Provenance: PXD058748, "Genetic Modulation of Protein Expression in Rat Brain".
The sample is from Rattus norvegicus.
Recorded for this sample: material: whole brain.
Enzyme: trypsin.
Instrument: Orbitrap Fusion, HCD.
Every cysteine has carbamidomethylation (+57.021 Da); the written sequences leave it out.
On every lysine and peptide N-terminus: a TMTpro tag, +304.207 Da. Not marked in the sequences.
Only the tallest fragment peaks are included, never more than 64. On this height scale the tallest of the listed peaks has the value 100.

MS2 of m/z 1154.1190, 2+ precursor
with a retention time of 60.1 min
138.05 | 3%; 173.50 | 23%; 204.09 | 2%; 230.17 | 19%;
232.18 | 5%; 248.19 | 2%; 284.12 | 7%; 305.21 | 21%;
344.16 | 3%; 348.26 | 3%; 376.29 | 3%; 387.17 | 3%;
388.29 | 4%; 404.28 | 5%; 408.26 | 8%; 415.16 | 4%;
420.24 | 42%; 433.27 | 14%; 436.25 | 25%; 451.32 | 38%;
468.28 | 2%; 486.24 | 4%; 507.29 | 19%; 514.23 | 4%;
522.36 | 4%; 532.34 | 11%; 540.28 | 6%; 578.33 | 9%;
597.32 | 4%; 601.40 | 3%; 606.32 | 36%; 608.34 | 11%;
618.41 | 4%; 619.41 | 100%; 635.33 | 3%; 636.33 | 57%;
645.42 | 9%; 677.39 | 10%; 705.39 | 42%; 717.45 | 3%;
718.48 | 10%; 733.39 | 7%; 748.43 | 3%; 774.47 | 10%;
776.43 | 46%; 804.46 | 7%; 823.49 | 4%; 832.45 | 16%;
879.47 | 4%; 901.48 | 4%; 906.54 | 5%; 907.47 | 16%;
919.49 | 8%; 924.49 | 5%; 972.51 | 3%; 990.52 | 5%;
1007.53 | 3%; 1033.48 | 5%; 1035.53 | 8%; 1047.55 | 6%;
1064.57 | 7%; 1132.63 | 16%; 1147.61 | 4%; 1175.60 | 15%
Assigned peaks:
int(PEG)	284.12
intact tag	305.21
int(SAGQ)	344.16
a1	408.26
int(PEGM)	415.16
b1	436.25
y1	451.32
b2	507.29
int(PEGMV)	514.23
y2	522.36
int(PVSAGQ)	540.28
y3-H2O	601.40
a3	608.34
y3	619.41
b3	636.33
a4	705.39
y4	718.48
b4	733.39
a5	804.46
b5	832.45
b6-H2O	901.48
y6	906.54
b6	919.49
b7-H2O	972.51
b7	990.52
b8	1047.55
y8	1132.63
a9	1147.61
b9	1175.60
Rank 1: MAEPVSAGQPEGMVPAK (confidence 0.99)
PTMs: only the fixed ones | Formula: C88[13C]14H169N21[15N]4O30S2 | Monoisotopic mass: 2306.2260 Da | Mass error: -1.1 ppm | Explained intensity: 58% | Backbone bonds with an ion: 14 of 16 | From protein: G protein-regulated inducer of neurite outgrowth 1 (Gprin1, A0A8I6AJM0) | Measured neutral mass: 2306.223 Da